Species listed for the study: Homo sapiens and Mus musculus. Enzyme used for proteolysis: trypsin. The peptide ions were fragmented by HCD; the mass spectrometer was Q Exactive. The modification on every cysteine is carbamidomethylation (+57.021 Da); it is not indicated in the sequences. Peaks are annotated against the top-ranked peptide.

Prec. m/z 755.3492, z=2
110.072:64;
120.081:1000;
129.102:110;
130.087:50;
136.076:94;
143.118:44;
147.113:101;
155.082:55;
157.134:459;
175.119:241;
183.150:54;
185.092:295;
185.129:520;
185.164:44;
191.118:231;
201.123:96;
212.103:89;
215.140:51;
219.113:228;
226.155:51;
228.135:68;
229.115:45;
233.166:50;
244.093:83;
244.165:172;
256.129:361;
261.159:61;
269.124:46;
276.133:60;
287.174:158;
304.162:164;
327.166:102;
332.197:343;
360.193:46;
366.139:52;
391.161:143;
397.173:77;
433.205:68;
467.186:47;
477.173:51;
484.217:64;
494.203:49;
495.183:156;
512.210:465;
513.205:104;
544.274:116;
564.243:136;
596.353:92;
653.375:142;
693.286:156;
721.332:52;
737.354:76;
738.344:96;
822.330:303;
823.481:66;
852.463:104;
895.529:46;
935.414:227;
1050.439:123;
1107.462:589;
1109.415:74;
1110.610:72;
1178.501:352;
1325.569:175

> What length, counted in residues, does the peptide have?
13 amino acid residues.

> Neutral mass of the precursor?
1508.684 Da, where the mass equals 2 times (m/z − 1.00728).

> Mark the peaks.
m/z 120.081: imm. F
m/z 157.134: a2
m/z 175.119: y1
m/z 185.129: b2
m/z 191.118: FA-CO internal
m/z 219.113: FA internal
m/z 233.166: LF-CO internal
m/z 244.093: AGD internal
m/z 261.159: LF internal
m/z 276.133: FAG internal
m/z 304.162: y2
m/z 332.197: b3
m/z 391.161: FAGD internal
m/z 433.205: y3
m/z 564.243: y4
m/z 693.286: y5
m/z 822.330: y6
m/z 935.414: y7
m/z 1050.439: y8
m/z 1107.462: y9
m/z 1178.501: y10
m/z 1325.569: y11

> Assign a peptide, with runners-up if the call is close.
{"ALFAGDIEEMEER": "99%"}

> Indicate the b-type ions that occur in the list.
b2 and b3.